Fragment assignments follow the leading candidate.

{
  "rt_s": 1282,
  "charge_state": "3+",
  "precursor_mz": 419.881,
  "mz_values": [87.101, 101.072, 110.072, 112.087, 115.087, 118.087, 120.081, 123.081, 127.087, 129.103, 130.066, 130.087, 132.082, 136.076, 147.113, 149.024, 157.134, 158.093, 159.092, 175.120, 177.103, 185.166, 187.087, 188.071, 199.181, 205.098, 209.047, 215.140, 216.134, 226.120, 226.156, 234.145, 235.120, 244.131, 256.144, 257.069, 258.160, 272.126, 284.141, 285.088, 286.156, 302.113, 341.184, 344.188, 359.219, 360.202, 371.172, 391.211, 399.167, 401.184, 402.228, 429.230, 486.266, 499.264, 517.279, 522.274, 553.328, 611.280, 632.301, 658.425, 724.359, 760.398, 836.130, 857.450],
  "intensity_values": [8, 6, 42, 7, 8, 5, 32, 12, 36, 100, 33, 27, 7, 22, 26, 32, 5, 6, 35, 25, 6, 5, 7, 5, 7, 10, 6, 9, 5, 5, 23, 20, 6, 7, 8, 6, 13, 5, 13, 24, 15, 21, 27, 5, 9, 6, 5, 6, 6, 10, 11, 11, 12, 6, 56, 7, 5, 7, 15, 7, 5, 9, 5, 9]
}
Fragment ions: 147.11 is y1, 234.15 is y2, 517.28 is y4, 632.30 is y5, 760.40 is y6, 857.45 is y7, 429.23 is y7(2+), 286.16 is b2, 401.18 is b3, 129.10 is y1-H2O, 130.09 is y1-NH3, 216.13 is y2-H2O, 499.26 is y4-H2O, 258.16 is a2, 341.18 is int DPK, 371.17 is int PWS, 399.17 is int WDP, 159.09 is W immonium
Plausible peptides: {"VWDPKDPWSK": "99%"}
Elemental formula: C60H84N14O16
Bond coverage: 7 of 9
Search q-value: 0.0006
Source protein: Protein HflK (hflK, A0A0K2GI56)
Location: 2-11
Protein's organism: Nitrospira moscoviensis
Precursor neutral mass: 1256.621 Da
Stretches of unproven order: V1-W2, P7-W8

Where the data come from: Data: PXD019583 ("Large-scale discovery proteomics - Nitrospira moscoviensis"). Material from Nitrospira moscoviensis was analysed. Recorded for this sample: strain: M-1; genome: NZ_CP011801.1; material: cells; medium: NOB mineral salts medium with nitrite; setting: membrane bioreactor, steady state; extract: membrane protein fraction (DDM solubilised). enzyme=trypsin. Measurements were performed with Q Exactive as the instrument.